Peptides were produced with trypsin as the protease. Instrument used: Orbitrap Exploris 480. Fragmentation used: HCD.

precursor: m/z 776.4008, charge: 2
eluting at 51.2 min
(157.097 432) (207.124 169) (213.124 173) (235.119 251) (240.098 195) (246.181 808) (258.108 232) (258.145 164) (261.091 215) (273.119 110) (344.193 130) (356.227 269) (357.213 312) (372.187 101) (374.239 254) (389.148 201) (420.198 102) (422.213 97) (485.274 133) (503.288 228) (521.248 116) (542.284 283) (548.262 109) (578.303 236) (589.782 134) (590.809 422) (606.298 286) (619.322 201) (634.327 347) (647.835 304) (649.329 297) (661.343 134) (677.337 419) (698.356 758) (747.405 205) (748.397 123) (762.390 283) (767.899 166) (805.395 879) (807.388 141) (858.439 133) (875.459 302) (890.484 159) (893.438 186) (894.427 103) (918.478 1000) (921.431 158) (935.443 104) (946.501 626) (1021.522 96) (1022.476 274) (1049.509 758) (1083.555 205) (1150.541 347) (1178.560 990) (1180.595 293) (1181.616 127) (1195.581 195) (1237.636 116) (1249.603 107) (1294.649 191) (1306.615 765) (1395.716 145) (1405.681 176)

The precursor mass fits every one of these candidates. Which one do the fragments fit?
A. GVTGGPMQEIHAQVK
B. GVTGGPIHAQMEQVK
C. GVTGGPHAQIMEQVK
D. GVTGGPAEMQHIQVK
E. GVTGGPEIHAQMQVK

Candidate C. A count of matched b and y ions gives 19 for A, 24 for B, 28 for C, 19 for D and 19 for E.

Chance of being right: 99%
Peaks accounted for:
ion	m/z
b2	157.10
int(PH-CO)	207.12
int(PH)	235.12
int(EQ-H2O)	240.10
y2	246.18
int(EQ)	258.11
b3	258.15
int(ME)	261.09
a5	344.19
y3-H2O	356.23
y3-NH3	357.21
b5	372.19
y3	374.24
int(MEQ)	389.15
y4-H2O	485.27
y4	503.29
y9++	542.28
a7	578.30
b12++	589.78
y10++	590.81
b7	606.30
y11++	619.32
y5	634.33
y12++	647.84
b8	677.34
y13++	698.36
y6	747.41
b9	805.40
y7-NH3	858.44
y7	875.46
a10	890.48
b10	918.48
y8	946.50
a11	1021.52
b11	1049.51
y9	1083.56
b12	1178.56
y11	1237.64
y12	1294.65
b13	1306.62
y13	1395.72
b14	1405.68